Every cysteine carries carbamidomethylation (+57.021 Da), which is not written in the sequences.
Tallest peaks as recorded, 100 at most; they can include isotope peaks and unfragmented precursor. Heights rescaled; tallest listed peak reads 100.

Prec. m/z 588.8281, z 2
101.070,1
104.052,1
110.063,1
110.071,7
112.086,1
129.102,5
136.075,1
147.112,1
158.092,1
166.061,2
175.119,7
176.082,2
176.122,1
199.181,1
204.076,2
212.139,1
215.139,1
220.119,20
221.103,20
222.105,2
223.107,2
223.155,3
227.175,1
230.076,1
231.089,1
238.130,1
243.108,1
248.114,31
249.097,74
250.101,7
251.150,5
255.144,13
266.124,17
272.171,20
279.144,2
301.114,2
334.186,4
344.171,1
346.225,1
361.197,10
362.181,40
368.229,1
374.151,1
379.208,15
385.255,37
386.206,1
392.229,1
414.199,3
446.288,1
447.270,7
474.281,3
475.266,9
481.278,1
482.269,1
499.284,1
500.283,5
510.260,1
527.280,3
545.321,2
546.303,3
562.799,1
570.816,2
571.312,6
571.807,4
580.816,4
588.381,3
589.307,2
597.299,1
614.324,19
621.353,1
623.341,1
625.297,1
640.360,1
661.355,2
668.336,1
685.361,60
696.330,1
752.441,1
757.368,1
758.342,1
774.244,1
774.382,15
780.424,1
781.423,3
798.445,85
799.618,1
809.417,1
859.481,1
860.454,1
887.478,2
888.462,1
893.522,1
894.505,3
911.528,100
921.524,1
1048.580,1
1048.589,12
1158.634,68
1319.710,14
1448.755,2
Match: QHLLANDIPR (very strong)
Calculated monoisotopic mass: 1175.6411 Da
Precursor error: +0.5 ppm
Bond coverage: 9 of 9
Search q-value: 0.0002
Neutral mass: 1175.642 Da
Residues whose order the peaks leave open: none
Assigned peaks:
m/z 101.070: a1
m/z 110.071: Imm-H
m/z 112.086: Imm-R-NH3
m/z 158.092: y1-NH3
m/z 175.119: y1
m/z 176.122: y1 M+1
m/z 199.181: internal LL-CO
m/z 223.155: internal HL-CO
m/z 227.175: internal LL
m/z 230.076: internal ND
m/z 238.130: a2
m/z 248.114: b2-H2O
m/z 249.097: b2-NH3
m/z 250.101: b2-NH3 M+1
m/z 251.150: internal HL
m/z 255.144: y2-NH3
m/z 266.124: b2
m/z 272.171: y2
m/z 301.114: internal AND
m/z 361.197: b3-H2O
m/z 362.181: b3-NH3
m/z 368.229: y3-NH3
m/z 379.208: b3
m/z 385.255: y3
m/z 414.199: internal LAND
m/z 474.281: b4-H2O
m/z 475.266: b4-NH3
m/z 482.269: y4-H2O
m/z 500.283: y4
m/z 545.321: b5-H2O
m/z 546.303: b5-NH3
m/z 597.299: y5-NH3
m/z 614.324: y5
m/z 668.336: y6-NH3
m/z 685.361: y6
m/z 774.382: b7-H2O
m/z 781.423: y7-NH3
m/z 798.445: y7
m/z 887.478: b8-H2O
m/z 888.462: b8-NH3
m/z 893.522: y8-H2O
m/z 894.505: y8-NH3
m/z 911.528: y8
m/z 1048.589: y9

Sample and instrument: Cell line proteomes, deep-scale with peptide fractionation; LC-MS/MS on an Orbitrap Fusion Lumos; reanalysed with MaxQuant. Peptides were generated by digestion with trypsin. Data acquired on Orbitrap Fusion Lumos.